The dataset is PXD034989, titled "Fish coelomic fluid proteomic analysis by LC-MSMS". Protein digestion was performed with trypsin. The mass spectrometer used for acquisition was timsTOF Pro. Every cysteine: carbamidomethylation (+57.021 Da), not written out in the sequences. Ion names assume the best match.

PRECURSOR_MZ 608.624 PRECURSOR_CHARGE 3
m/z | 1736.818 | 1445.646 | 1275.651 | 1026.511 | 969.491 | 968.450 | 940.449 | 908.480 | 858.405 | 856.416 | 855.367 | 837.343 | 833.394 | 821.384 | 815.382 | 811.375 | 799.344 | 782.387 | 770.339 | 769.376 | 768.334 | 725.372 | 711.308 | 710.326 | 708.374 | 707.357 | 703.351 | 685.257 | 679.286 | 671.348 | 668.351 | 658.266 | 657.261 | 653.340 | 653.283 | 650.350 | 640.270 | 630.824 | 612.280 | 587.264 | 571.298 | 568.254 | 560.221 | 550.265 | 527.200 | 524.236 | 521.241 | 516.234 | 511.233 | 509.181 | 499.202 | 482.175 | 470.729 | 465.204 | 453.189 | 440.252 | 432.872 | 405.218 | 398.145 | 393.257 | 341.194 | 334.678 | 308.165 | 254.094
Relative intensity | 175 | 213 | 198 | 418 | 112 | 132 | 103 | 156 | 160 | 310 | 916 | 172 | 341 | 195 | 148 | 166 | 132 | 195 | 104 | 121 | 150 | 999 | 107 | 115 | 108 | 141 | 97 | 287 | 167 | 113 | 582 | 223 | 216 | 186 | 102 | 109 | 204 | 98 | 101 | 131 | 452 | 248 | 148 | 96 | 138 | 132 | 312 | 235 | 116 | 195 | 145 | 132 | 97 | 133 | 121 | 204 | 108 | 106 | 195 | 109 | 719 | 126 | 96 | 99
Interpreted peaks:
m/z 334.678: y6++
m/z 341.194: y3
m/z 398.145: internal-MEH
m/z 440.252: y4
m/z 511.233: internal-MEHL
m/z 571.298: y5
m/z 657.261: a6
m/z 668.351: y6
m/z 685.257: b6
m/z 703.351: y13++
m/z 725.372: y7
m/z 833.394: y15++
m/z 837.343: b8-H2O
m/z 855.367: b8
m/z 856.416: y8
m/z 940.449: a9
m/z 968.450: b9
m/z 969.491: y9
m/z 1026.511: y10
m/z 1736.818: y16
Proposed peptide: SAEMEHLGIMGPMVHGK 0.99
Formula: C77H126N22O23S3
Theoretical neutral mass: 1822.8528 Da
Matched intensity: 51%
From protein: ferroxidase (cp, A0A6P6J1W4)
Protein positions: 812-828
Neutral mass: 1822.850 Da